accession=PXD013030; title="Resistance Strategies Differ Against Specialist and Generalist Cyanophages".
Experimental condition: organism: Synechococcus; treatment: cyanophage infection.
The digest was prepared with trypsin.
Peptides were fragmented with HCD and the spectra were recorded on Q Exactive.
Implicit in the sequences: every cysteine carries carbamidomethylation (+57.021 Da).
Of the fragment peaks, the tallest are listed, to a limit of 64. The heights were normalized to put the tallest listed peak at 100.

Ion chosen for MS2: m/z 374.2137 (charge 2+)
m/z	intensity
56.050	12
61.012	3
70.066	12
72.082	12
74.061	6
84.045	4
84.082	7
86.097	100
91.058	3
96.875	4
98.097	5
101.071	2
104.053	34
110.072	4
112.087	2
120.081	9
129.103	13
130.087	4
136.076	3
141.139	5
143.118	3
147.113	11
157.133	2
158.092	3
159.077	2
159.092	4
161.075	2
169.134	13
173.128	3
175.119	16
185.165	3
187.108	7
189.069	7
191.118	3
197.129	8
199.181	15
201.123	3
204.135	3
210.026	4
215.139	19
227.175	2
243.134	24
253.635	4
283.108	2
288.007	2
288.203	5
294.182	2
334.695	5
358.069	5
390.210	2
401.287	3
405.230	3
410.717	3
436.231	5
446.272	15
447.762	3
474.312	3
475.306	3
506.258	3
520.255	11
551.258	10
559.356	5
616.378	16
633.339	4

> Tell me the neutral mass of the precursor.
In daltons, 746.413, from (m/z − 1.00728) × 2.

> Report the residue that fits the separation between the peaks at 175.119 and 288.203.
Spacing 113.084 -> leucine or isoleucine (L/I), residue mass 113.084.

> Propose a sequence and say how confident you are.
MGIGTLR (very strong)

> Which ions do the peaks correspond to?
74.061 = imm(T) | 86.097 = imm(L/I) | 104.053 = imm(M) | 112.087 = imm(R-NH3) | 158.092 = y1-NH3 | 161.075 = a2 | 175.119 = y1 | 189.069 = b2 | 288.203 = y2 | 446.272 = y4 | 559.356 = y5 | 616.378 = y6

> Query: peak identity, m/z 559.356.
It is y5 at m/z 559.356: the last 5 residues (IGTLR), charge 1+.